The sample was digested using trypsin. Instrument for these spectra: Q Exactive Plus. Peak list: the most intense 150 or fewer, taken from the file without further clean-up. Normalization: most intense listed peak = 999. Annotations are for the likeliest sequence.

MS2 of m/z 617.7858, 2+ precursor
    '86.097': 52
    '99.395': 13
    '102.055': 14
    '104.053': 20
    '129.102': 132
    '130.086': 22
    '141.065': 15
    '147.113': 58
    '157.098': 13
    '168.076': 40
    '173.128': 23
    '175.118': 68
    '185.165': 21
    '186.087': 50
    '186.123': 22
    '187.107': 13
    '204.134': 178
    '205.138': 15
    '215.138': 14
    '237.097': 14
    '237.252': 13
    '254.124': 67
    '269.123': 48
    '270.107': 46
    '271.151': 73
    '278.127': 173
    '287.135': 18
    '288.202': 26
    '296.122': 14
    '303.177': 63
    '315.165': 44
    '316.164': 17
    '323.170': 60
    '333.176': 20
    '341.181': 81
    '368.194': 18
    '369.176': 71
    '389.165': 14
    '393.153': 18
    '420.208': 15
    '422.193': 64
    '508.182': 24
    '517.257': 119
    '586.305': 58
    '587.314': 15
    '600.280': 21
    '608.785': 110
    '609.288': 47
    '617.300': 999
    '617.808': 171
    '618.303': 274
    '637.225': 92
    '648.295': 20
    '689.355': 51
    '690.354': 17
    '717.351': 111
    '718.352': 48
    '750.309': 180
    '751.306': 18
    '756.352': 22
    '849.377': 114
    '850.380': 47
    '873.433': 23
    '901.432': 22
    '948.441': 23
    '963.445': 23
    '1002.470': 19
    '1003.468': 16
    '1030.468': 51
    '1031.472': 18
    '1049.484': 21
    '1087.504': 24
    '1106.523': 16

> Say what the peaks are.
y1 +R	175.118
y2 +C	278.127
y3 +D	393.153
y4 +D	508.182
y5 +E	637.225
y6 +I	750.309
y7 +V	849.377
y8 +V	948.441
y9 +T	1049.484
y10 +G	1106.523
b2 +QG	186.087
b3 +T	287.135
b2-H2O	168.076
b3-H2O	269.123
b3-NH3	270.107
b4-H2O	368.194
b4-NH3	369.176
p-H2O^2+	608.785
L/I immonium	86.097
E immonium	102.055
p-H2O^2+ M+1	609.288
y6 M+1	751.306
y7 M+1	850.380

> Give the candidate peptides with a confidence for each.
QGTVVIEDDCR (0.90)

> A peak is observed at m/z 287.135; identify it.
mz=287.135; ion=b3; description=the first 3 residues (QGT), charge 1+

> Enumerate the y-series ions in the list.
y1, y2, y3, y4, y5, y6, y7, y8, y9 and y10.

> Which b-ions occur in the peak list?
b2 and b3.